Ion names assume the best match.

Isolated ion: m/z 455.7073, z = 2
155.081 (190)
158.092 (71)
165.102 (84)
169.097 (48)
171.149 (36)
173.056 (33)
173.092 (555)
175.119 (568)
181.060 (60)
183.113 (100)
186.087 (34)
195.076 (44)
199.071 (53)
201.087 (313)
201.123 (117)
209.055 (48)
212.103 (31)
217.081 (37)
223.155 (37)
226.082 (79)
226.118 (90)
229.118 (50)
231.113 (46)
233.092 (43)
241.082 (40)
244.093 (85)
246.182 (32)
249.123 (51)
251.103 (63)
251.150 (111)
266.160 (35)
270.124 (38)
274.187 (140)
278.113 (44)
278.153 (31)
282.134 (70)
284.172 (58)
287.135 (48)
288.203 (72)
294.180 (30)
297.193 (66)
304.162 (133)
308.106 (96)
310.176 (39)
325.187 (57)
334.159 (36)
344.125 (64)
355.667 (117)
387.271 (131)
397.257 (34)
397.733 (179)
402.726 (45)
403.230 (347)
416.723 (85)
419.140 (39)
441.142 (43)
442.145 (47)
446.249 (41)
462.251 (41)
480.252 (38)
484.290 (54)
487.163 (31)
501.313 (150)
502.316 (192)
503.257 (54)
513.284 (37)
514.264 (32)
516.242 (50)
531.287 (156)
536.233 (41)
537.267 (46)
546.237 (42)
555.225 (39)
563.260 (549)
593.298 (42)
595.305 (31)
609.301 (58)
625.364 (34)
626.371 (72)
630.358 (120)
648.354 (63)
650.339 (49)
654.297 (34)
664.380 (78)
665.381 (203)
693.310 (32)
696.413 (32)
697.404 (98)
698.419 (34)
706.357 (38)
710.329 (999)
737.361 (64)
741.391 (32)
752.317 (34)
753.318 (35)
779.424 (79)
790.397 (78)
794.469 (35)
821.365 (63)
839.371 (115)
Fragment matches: 158.092 (y1-17), 173.092 (a2), 175.119 (y1), 201.087 (b2), 201.123 (int VE-28), 229.118 (int VE), 282.134 (y4^2+), 287.135 (y2-17), 304.162 (y2), 308.106 (int FC[Carbamidomethyl]), 355.667 (y5^2+), 403.230 (y3), 546.237 (y4-17), 563.260 (y4), 710.329 (y5), 821.365 (y6-18), 839.371 (y6)
Peptide candidates:
  AEFC[Carbamidomethyl]VER (very strong, 99%)
Modified residues: carbamidomethylation on C4
Precursor neutral mass: 909.400 Da

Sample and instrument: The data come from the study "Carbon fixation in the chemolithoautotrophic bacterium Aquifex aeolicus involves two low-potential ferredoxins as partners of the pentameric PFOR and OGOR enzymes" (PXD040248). Species of origin: Aquifex aeolicus. Sample conditions: strain: VF5; material: cells; medium: SME mineral medium with thiosulfate under H2/CO2; time: late exponential phase; extract: total protein extract (5% SDS), S-Trap digestion. Cleavage enzyme: trypsin. Data were collected with HCD fragmentation on Q Exactive.